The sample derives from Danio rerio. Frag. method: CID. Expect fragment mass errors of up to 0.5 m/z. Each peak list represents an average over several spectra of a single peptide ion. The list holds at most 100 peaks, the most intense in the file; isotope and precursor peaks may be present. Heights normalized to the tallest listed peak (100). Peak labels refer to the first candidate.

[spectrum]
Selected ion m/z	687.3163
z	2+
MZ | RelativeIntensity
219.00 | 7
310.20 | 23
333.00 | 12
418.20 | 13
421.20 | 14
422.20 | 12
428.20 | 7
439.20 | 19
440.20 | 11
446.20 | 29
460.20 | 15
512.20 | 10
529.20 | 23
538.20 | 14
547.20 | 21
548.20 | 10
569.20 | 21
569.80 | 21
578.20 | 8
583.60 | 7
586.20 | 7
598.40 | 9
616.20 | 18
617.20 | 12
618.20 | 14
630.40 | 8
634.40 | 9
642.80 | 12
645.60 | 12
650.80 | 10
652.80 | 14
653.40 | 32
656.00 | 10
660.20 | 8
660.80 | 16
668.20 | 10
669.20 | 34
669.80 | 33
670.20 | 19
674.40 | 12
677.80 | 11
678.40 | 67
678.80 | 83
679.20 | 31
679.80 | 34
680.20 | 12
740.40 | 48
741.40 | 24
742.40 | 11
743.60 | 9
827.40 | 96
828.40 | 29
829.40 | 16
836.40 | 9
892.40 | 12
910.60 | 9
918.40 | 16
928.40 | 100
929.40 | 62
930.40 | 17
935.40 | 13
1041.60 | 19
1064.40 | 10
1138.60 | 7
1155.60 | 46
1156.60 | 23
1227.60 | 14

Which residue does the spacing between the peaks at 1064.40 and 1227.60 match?
The distance between the peaks is 163.20, which fits the residue mass of tyrosine (Y), 163.06.

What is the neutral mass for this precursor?
Computed: 1372.618 Da. Method: (m/z − 1.00728) × 2.

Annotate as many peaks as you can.
310.20: y_2
439.20: y_3
538.20: y_4
653.40: y_5
740.40: y_6
827.40: y_7
928.40: y_8
1041.60: y_9
1155.60: y_10
219.00: b_2
333.00: b_3
446.20: b_4
547.20: b_5
634.40: b_6
836.40: b_8
935.40: b_9
1064.40: b_10
1227.60: b_11
421.20: y_3-18
1138.60: y_10-17
428.20: b_4-18
529.20: b_5-18
616.20: b_6-18
918.40: b_9-17
418.20: a_4
678.80: precursor-18(2+)
548.20: b_5 13C
741.40: y_6 13C
828.40: y_7 13C
929.40: y_8 13C
1156.60: y_10 13C

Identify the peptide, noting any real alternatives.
{"SMNLTSSDVEYK": "99%"}

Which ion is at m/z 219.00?
It is b_2 at m/z 219.00: the first 2 residues (SM), charge 1+.